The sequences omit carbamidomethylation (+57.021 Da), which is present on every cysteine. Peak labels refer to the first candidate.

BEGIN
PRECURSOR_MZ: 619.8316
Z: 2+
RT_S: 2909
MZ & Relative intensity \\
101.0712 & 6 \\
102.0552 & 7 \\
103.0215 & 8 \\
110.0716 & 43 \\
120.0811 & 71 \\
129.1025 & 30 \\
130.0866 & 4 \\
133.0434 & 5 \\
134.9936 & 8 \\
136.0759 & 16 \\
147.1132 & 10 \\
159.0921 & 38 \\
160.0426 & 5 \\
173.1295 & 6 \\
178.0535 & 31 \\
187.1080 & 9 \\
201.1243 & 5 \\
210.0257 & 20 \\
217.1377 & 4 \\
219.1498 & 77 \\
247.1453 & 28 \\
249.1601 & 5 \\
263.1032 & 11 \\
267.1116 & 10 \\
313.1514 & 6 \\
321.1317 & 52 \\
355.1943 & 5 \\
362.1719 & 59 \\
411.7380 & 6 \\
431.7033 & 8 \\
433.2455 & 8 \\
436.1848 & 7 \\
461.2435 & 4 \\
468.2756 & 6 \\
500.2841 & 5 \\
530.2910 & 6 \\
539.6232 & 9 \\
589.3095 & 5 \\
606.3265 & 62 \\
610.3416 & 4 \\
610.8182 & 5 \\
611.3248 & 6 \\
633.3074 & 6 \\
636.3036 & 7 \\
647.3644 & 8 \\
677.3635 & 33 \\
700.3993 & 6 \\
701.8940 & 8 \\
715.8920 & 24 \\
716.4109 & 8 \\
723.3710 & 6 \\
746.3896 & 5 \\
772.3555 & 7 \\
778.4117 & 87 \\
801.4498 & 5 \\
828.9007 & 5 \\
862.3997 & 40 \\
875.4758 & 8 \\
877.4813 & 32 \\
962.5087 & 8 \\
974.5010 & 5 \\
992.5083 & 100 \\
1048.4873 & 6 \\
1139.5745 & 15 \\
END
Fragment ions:
y1 +K 147.1132
y5 606.3265
y6 +A 677.3635
y7 +T 778.4117
y8 +V 877.4813
y9 +D 992.5083
y10 +F 1139.5745
b2 +VF 247.1453
b3 +D 362.1719
b4 +V 461.2435
y1-H2O 129.1025
y1-NH3 130.0866
y9-H2O 974.5010
a2 219.1498
a4 433.2455
parent-H2O^2+ 610.8182
internal VT-CO 173.1295
internal VT 201.1243
internal FD 263.1032
internal PNT 313.1514
Imm-F 120.0811
parent-H2O^2+ isotope 611.3248
Proposed sequence: VFDVTAPNTFK
P(correct): 0.99
Alternative assignments: none found
Modified residues: none
Explained intensity: 58%
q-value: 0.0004
Source protein: Ras-related protein Rab-7a (RAB7A, P51149)
Position in protein: 87-97
Precursor neutral mass: 1237.649 Da
Order not shown by the fragments: P7-F10

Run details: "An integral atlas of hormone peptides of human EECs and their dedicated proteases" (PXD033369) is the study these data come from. The sample material stems from Homo sapiens. Sample details: genotype: wild type. For digestion, trypsin was used. The instrument was Orbitrap Exploris 480.